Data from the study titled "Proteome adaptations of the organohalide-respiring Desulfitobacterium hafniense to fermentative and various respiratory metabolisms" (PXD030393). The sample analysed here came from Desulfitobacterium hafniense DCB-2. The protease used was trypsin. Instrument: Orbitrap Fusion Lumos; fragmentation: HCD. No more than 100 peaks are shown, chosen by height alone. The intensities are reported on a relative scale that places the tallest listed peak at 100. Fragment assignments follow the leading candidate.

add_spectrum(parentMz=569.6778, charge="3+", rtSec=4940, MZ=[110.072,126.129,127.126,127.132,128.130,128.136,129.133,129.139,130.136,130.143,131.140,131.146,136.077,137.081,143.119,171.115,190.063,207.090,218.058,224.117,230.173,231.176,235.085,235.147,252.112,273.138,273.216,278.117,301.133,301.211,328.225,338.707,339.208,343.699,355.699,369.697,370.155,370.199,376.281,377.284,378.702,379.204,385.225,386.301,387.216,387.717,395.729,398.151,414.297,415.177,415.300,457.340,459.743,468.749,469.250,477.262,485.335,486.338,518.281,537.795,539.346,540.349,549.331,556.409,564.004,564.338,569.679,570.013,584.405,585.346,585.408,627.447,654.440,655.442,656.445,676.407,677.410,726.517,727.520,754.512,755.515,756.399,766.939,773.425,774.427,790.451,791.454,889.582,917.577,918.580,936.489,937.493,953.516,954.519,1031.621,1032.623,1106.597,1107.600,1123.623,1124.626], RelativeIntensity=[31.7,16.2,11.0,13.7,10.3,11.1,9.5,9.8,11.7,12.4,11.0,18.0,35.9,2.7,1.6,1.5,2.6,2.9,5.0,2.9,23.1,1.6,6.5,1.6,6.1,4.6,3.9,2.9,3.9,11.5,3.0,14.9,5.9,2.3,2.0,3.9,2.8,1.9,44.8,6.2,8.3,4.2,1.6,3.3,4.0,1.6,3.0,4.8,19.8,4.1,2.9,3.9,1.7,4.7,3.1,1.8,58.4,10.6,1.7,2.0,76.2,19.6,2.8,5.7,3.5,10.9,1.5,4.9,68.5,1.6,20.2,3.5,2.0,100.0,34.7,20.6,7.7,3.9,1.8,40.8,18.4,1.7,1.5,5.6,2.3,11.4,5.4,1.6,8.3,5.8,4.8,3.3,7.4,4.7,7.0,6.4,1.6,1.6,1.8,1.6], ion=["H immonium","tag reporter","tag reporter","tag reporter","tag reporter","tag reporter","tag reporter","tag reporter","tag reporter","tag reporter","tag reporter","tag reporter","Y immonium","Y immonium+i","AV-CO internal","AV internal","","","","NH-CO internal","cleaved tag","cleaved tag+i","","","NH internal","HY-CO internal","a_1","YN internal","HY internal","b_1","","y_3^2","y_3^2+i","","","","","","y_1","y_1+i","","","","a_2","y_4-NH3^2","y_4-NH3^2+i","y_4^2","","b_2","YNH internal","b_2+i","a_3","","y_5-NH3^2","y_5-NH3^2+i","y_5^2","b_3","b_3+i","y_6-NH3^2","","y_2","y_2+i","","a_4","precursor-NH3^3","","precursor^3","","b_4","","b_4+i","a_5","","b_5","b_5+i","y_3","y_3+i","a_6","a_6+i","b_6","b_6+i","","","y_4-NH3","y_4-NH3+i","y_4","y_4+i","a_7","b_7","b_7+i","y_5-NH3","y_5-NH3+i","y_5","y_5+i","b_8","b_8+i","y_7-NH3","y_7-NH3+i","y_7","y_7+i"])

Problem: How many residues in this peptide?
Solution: 11 residues long.

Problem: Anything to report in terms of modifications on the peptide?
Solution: Yes, the peptide bears a TMT 6/10/11-plex tag on the N-terminus and a TMT 6/10/11-plex tag on K11.

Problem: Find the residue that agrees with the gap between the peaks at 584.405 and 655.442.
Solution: The spacing comes out at 71.037. That corresponds to alanine (A), residue mass 71.037.

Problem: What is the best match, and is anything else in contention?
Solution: {"[TMT6plex]-ALAVAVYNHYK[TMT6plex]": "99%"}